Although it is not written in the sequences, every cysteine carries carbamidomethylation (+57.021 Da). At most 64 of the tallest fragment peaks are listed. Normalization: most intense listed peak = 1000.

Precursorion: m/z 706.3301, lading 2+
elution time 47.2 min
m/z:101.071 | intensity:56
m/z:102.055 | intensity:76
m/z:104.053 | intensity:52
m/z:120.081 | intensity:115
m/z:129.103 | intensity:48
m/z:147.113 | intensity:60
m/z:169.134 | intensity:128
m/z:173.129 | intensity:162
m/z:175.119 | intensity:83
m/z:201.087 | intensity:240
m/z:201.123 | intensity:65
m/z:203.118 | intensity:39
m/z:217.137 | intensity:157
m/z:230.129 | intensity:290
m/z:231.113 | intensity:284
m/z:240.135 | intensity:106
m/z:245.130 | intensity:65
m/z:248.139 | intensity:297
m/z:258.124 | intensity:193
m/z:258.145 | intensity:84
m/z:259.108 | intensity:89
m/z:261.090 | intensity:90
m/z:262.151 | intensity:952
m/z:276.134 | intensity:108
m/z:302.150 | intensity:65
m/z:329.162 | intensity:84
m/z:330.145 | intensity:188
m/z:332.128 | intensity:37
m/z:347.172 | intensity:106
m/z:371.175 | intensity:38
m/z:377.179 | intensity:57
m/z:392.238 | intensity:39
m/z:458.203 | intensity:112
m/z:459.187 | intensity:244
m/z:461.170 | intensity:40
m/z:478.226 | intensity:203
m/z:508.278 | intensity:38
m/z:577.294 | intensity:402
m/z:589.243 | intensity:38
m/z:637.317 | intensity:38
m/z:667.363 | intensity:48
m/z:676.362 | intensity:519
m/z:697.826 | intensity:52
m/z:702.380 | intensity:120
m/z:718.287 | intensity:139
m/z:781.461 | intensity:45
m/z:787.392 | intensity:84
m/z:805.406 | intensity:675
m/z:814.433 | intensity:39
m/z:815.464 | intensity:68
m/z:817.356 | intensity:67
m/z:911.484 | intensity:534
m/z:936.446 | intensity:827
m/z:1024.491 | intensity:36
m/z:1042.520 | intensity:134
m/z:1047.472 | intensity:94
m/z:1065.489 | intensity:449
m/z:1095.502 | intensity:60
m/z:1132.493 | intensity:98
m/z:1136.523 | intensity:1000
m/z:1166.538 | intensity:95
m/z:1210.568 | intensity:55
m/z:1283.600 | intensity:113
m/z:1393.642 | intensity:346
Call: QFAEMEVVTDSR
How sure: near certain
Alternatives: none found
Theoretical neutral mass: 1410.6449 Da
Backbone bonds with an ion: 11 of 11
Neutral mass: 1410.646 Da
Order taken from the database: none
Fragment assignments: 1136.523 is y10; 262.151 is y2; 936.446 is y8; 805.406 is y7; 676.362 is y6; 1065.489 is y9; 577.294 is y5; 248.139 is a2; 459.187 is b4-NH3; 201.087 is int. AE; 478.226 is y4; 258.124 is b2-H2O; 330.145 is b3-NH3; 173.129 is int. VT-CO; 718.287 is b6-H2O; 120.081 is immonium F; 1283.600 is y11; 458.203 is b4-H2O; 276.134 is b2; 347.172 is b3; 1132.493 is b10-H2O; 1047.472 is y9-H2O; 261.090 is int. EM; 259.108 is b2-NH3; 787.392 is y7-H2O; 329.162 is b3-H2O; 175.119 is y1; 102.055 is immonium E; 817.356 is b7-H2O; 201.123 is int. VT; 377.179 is y3; 101.071 is a1; 104.053 is immonium M; 461.170 is int. AEME; 589.243 is b5-H2O; 332.128 is int. AEM

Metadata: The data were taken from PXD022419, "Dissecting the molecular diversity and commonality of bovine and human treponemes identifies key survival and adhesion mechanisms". Recorded for this sample: organism: Treponema phagedenis; material: cell pellet. The digesting enzyme was trypsin. Data acquired on Q Exactive.